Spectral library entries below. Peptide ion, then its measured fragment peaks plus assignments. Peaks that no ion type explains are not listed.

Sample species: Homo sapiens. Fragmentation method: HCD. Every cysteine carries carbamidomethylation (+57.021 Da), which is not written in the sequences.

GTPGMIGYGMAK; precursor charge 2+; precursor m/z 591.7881
<pre>
104.0535|200 [M immonium]
129.1025|999 [y1-18]
130.0865|610 [y1-17]
131.0817|247 [a2]
136.0759|795 [Y immonium]
147.1129|880 [y1]
159.0763|170 [b2]
201.1238|200 [y2-17]
218.1509|183 [y2]
286.1245|445 [int(PGM)]
399.2057|92 [int(PGMI)]
406.2134|206 [y4]
512.7524|659 [y10^2]
569.2698|125 [y5]
626.2963|707 [y6]
739.3868|370 [y7]
870.4221|272 [y8]
927.4443|527 [y9]
1024.4906|117 [y10]
</pre>
Estimated confidence: confident

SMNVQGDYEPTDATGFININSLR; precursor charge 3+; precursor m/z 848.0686
<pre>
101.0716|95 [Q immonium]
102.0556|104 [E immonium]
120.0811|725 [F immonium]
136.0759|555 [Y immonium]
171.1131|166 [int(PT-28)]
175.1191|334 [y1]
186.1239|242 [int(NV-28)]
191.0850|237 [a2]
199.1084|103 [int(PT)]
201.1229|115 [int(SL)]
214.1185|144 [int(NV)]
219.0801|300 [b2]
228.1348|201 [int(VQ)]
265.1191|88 [int(YE-28)]
293.1130|109 [int(YE)]
296.1240|190 [int(PTD-18)]
301.1148|91 [int(QGD)]
314.1343|351 [int(PTD)]
333.1226|532 [b3]
375.2383|148 [y3]
385.1725|195 [int(PTDA)]
404.1963|218 [a4]
432.1904|292 [b4]
489.2788|394 [y4]
543.2231|123 [b5-17]
560.2515|125 [b5]
602.3624|246 [y5]
716.4054|999 [y6]
750.8919|93 [y14-18^2]
751.3901|141 [y14-17^2]
829.4899|582 [y7]
976.5622|272 [y8]
1007.3699|143 [b9-17]
1033.5796|648 [y9]
1134.6368|279 [y10]
</pre>
Estimated confidence: confident

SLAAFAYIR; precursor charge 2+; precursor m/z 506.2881
<pre>
115.0882|26 [int(AA-28)]
120.0824|110 [F immonium]
136.0772|31 [Y immonium]
143.0836|16 [int(AA)]
158.0943|16 [y1-17]
173.1305|999 [a2]
175.1210|103 [y1]
185.1308|21 [int(LA)]
191.1199|33 [int(AF-28)]
201.1257|430 [b2]
219.1156|39 [int(AF)]
235.1099|18 [int(AY)]
249.1626|19 [int(YI-28)]
254.1521|23 [b3-18]
271.1791|40 [y2-17]
272.1632|233 [b3]
277.1580|16 [int(YI)]
288.2067|27 [y2]
290.1530|56 [int(AAF)]
315.2057|12 [a4]
325.1907|17 [b4-18]
343.2016|32 [b4]
361.1908|34 [int(AAFA)]
382.1805|20 [int(FAY)]
434.2459|46 [y3-17]
451.2718|114 [y3]
522.3096|233 [y4]
669.3797|421 [y5]
740.4174|435 [y6]
794.4272|14 [y7-17]
811.4555|930 [y7]
</pre>
Estimated confidence: confident

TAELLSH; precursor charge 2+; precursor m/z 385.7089
<pre>
110.0723|161 [H immonium]
145.0981|999 [a2]
155.0823|16 [b2-18]
156.0777|552 [y1]
173.0933|545 [b2]
199.1815|74 [int(LL-28)]
201.0886|51 [int(AE)]
215.1400|58 [int(EL-28)]
225.0997|156 [y2-18]
227.1783|15 [int(LL)]
243.1108|521 [y2]
243.1357|83 [int(EL)]
302.1366|75 [b3]
314.1727|27 [int(AEL)]
356.1933|200 [y3]
469.2794|183 [y4]
580.3132|197 [y5-18]
598.3235|344 [y5]
669.3610|107 [y6]
</pre>
Estimated confidence: confident

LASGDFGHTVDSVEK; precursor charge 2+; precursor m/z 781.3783
<pre>
110.0715|349 [H immonium]
120.0808|529 [F immonium]
129.1022|999 [y1-18]
130.0861|405 [y1-17]
147.1126|653 [y1]
157.1335|405 [a2]
159.0762|180 [int(AS)]
185.1285|493 [b2]
216.0973|247 [int(ASG)]
254.1503|193 [b3-18]
258.1443|454 [y2-18]
276.1545|383 [y2]
462.2558|290 [y4]
559.7776|361 [y10^2]
577.2841|209 [y5]
645.8032|236 [y12^2]
676.3519|236 [y6]
689.3143|867 [y13^2]
724.8330|410 [y14^2]
772.3793|273 [precursor-18^2]
772.8710|250 [precursor-17^2]
777.3982|333 [y7]
785.3575|195 [b8]
914.4553|289 [y8]
971.4739|583 [y9]
1100.4956|286 [b11]
1118.5459|285 [y10]
1187.5345|173 [b12]
1290.5916|174 [y12]
1377.6210|342 [y13]
</pre>
Estimated confidence: confident

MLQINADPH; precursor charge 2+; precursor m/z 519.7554
<pre>
110.0714|135 [H immonium]
156.0766|329 [y1]
217.1366|612 [a2]
235.1186|815 [y2-18]
245.1315|136 [b2]
253.1291|999 [y2]
301.1132|20 [int(NAD)]
368.1551|41 [y3]
373.1896|177 [b3]
414.1989|21 [int(INAD)]
439.1899|27 [y4]
536.2079|24 [y5-17]
553.2358|126 [y5]
666.3209|123 [y6]
776.3667|34 [y7-18]
777.3536|73 [y7-17]
794.3752|22 [y7]
</pre>
Estimated confidence: confident